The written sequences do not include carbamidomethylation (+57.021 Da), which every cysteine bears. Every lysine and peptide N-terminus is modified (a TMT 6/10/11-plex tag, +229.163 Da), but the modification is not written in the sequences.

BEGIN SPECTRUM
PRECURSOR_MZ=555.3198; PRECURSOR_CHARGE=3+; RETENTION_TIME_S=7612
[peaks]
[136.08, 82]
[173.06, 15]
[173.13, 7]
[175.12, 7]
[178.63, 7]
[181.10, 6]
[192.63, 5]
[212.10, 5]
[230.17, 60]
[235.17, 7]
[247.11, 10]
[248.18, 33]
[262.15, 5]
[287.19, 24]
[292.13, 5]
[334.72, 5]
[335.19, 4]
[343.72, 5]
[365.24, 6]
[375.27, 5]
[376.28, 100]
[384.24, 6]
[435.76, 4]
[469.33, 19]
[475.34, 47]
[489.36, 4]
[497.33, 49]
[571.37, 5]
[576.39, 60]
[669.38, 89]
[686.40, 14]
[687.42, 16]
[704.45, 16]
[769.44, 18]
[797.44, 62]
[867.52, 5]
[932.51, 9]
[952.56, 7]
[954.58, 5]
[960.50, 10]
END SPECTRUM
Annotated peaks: y1 +K = 376.28, y2 +V = 475.34, y3 +T = 576.39, y4 +Q = 704.45, y5 +Y = 867.52, b1 +G = 287.19, b2 +P = 384.24, b3 +L = 497.33, b5 +GD = 669.38, b6 +Q = 797.44, b7 +Y = 960.50, y4-NH3 = 687.42, y4-H2O++ = 343.72, a3 = 469.33, a6 = 769.44, a7 = 932.51, internal GD = 173.06, internal QY = 292.13, immonium Y = 136.08, tag ion = 230.17
Putative IDs:
#1 GPLGDQYQTVK, 0.99
Mods: only the fixed ones; Molecular formula: C69[13C]8H124N16[15N]2O22; Precursor error: +1.7 ppm; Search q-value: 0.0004; Protein match: Laminin subunit beta-2 (LAMB2, P55268); Measured neutral mass: 1662.938 Da

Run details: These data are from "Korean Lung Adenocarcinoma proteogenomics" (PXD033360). In terms of species, the sample is from Homo sapiens. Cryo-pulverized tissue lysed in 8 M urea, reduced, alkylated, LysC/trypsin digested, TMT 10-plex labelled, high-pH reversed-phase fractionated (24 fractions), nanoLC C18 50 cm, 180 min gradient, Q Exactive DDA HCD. Sample conditions: material: lung tissue; clinical group: never-smoker lung adenocarcinoma without EGFR or ALK alteration; extract: tryptic peptides, high-pH reversed-phase fraction, global proteome; fraction: 22. The proteins had been digested by trypsin. Fragmentation by HCD; spectra measured on Q Exactive.